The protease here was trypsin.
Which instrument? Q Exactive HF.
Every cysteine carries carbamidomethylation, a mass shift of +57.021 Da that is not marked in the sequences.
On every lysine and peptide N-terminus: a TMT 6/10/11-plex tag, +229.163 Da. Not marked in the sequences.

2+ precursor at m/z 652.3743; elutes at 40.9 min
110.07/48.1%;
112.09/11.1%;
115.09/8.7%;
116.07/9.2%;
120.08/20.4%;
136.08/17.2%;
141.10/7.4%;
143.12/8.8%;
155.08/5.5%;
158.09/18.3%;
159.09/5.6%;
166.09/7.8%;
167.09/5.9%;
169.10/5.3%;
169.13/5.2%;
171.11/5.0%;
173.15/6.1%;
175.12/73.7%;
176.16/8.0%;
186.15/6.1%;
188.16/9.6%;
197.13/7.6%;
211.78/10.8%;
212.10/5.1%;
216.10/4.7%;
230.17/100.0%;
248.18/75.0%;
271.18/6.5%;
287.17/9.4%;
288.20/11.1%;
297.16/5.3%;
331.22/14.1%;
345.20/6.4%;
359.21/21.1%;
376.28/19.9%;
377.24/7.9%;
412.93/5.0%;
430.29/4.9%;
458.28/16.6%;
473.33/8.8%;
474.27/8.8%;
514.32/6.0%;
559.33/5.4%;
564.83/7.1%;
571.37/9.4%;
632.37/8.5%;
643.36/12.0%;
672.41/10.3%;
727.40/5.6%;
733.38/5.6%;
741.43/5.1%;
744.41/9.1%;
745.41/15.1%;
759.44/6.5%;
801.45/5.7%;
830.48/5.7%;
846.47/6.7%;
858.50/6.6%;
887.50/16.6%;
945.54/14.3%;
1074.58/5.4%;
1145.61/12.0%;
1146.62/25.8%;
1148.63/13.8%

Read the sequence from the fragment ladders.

In neutral form, the 2+ precursor at m/z 652.3743 has a mass of 1302.734 Da.

y ladder, starting at 19.018 for water plus a proton, read from the C-terminus:
y1 175.12: +156.10 = R
y(n) 474.27: +299.15 = a mass that would fit L/I + W
y(n) 733.38: +259.11 = a mass that would fit C(+57.02) + V, or M + Q
y(n) 846.47: +113.09 = L/I
y(n) 945.54: +99.07 = V
The last y ion falls 358.20 short of MH+, which corresponds to E with the terminal +229.16

b series, read from the N-terminus, starting from a proton (1.007):
b1 359.21: +358.20 = E with the terminal +229.16
b2 458.28: +99.07 = V
b3 571.37: +113.09 = L/I
b4 672.41: +101.04 = T
b5 759.44: +87.03 = S
b6 830.48: +71.04 = A
b7 887.50: +57.02 = G
What remains between the final b ion and the whole peptide (MH+, less water)? 398.23 = a stretch that the mass alone does not identify

From b 887.50, y 175.12 and the neutral mass: 242.13 = a mass that would fit E + L/I

Partial sequence: EVLTSAG<242.13>R. Any L could be I.

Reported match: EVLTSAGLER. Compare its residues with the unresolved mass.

242.13: LE, 242.127 by calculation
The whole peptide comes to 1302.735 Da, against 1302.734 measured.

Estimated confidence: 0.98
Fragment assignments: imm R-NH3 at 112.09; y1-NH3 at 158.09; y1 at 175.12; internal SAG at 216.10; cleaved tag at 230.17; a1 at 331.22; b1 at 359.21; a2 at 430.29; b2 at 458.28; y4 at 474.27; b3 at 571.37; parent-H2O(2+) at 643.36; b4 at 672.41; y7 at 733.38; b5-H2O at 741.43; b5 at 759.44; b6 at 830.48; y8 at 846.47; b7 at 887.50; y9 at 945.54